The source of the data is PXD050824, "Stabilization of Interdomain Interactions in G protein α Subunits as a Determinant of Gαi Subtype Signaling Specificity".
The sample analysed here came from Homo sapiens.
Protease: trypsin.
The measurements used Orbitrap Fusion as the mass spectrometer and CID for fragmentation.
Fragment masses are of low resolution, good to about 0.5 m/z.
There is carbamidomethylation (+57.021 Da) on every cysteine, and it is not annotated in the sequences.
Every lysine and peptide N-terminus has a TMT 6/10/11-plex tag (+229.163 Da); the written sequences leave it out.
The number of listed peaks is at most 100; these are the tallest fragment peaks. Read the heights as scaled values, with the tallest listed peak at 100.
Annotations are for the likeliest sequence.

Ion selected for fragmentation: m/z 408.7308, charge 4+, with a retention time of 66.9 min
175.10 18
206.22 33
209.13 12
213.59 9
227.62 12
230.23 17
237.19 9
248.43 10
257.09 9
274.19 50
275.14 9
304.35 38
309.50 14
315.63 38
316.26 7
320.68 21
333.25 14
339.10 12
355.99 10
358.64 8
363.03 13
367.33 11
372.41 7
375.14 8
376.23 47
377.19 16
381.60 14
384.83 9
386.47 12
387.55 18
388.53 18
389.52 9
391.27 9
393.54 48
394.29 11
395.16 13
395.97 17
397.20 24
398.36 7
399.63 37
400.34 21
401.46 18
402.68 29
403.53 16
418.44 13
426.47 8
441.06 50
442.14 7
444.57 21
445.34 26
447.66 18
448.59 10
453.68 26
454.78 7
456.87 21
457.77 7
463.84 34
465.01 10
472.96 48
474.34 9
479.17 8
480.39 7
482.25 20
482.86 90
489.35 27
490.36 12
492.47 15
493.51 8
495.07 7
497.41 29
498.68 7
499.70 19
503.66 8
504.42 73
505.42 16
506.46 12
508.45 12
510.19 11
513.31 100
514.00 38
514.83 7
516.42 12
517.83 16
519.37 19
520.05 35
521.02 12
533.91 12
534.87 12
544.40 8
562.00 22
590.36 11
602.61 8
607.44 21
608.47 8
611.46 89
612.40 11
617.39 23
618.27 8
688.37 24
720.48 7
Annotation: y1 = 175.10, y3²⁺ = 206.22, y2 = 274.19, y5²⁺ = 304.35, y8³⁺ = 315.63, b7²⁺ = 456.87, y8²⁺ = 472.96, b3 = 489.35, b3 isotope = 490.36, y9²⁺ = 508.45, b8²⁺ = 513.31, b9²⁺ = 562.00, y5 = 607.44, y5 isotope = 608.47, b10²⁺ = 611.46, b4 = 617.39, b4 isotope = 618.27, b5 = 688.37, y6 = 720.48
Putative peptide: GMAQAHSLPVHVR, firm
PTMs: only the fixed ones
Elemental formula: C68[13C]4H119N22[15N]O18S
Matched intensity: 30%
Observed mass: 1630.894 Da
Order not fixed by the main ion series: G1-A3, H6-S7